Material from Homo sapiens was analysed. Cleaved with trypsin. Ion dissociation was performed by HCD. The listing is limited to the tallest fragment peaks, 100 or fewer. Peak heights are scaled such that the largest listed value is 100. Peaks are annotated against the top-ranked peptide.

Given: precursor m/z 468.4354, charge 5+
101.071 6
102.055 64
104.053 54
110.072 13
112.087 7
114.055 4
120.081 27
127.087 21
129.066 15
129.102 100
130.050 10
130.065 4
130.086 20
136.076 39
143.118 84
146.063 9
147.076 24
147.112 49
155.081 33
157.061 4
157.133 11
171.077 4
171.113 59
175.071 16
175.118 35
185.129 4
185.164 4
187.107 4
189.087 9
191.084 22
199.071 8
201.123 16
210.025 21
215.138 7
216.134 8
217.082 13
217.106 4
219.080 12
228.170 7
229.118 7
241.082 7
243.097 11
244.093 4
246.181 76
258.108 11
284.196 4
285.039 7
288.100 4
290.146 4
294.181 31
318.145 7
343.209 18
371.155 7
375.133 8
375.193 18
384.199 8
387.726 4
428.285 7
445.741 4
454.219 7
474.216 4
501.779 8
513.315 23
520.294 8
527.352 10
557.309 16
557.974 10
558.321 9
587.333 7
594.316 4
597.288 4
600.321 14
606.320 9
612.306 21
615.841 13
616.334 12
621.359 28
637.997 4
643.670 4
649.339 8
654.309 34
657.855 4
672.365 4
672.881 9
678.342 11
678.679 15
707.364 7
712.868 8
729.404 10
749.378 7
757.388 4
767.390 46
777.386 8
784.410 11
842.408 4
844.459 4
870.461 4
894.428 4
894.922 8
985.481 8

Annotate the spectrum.
102.06 (imm. E) | 104.05 (imm. M) | 112.09 (imm. R-NH3) | 129.10 (y1-H2O+) | 130.09 (y1-NH3+) | 147.11 (y1+) | 191.08 (a2+) | 219.08 (b2+) | 228.17 (y2-H2O+) | 246.18 (y2+) | 288.10 (b3-H2O+) | 375.13 (b4-H2O+) | 387.73 (y6++) | 474.22 (internal EESK) | 501.78 (y8++) | 513.32 (internal LDRK) | 520.29 (y13+++) | 558.32 (y9++) | 606.32 (y15+++) | 615.84 (y10++) | 649.34 (y16+++) | 678.34 (y17+++) | 678.68 (y17+++ iso1) | 707.36 (y18+++) | 844.46 (y14++)

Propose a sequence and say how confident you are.
MSSSEEESKIDLLDRKEDVK - 0.99

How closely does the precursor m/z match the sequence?
theoretical_mz=468.4347; error=+1.6 ppm.

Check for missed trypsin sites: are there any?
Cleavage was missed after K9, R15 and K16, for a total of 3.

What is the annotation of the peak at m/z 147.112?
The ion y1+ gives the peak at m/z 147.112; it corresponds to the last residue (K), charge 1+.

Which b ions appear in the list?
b2.